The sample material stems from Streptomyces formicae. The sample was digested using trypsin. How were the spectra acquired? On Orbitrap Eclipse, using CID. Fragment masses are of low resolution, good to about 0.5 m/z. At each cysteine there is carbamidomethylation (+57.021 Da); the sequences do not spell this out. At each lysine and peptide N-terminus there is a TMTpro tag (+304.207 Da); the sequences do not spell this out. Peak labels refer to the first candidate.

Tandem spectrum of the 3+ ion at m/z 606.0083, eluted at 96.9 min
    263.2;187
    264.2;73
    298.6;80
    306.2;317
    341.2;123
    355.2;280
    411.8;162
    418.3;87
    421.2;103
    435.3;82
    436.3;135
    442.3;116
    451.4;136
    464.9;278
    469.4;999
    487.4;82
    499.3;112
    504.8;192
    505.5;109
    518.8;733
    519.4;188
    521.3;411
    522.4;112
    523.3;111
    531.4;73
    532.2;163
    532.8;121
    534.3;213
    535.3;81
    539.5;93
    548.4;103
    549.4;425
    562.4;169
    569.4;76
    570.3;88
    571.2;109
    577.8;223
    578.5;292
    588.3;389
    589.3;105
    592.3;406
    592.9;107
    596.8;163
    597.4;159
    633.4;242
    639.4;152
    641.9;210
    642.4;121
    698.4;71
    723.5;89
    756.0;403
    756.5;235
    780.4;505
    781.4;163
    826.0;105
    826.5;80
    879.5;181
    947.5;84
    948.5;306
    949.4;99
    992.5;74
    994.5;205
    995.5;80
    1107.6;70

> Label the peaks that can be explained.
  469.4 b6++
  518.8 b7++
  780.4 y6+
  592.3 b8++
  756.0 b11++
  306.2 y2+
  355.2 b4++
  633.4 y5+
  534.3 y4+
  641.9 b9++
  994.5 y8+
  879.5 y7+
  781.4 y6+ isotope
  411.8 b5++
  442.3 b1+
  499.3 b2+
  421.2 y3+
  535.3 y4+ isotope
  995.5 y8+ isotope
  298.6 b3++
  698.4 b10++
  1107.6 y9+

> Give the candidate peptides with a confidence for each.
HGPLLDVFVLDMR
Conf.: 99%
Other contenders: none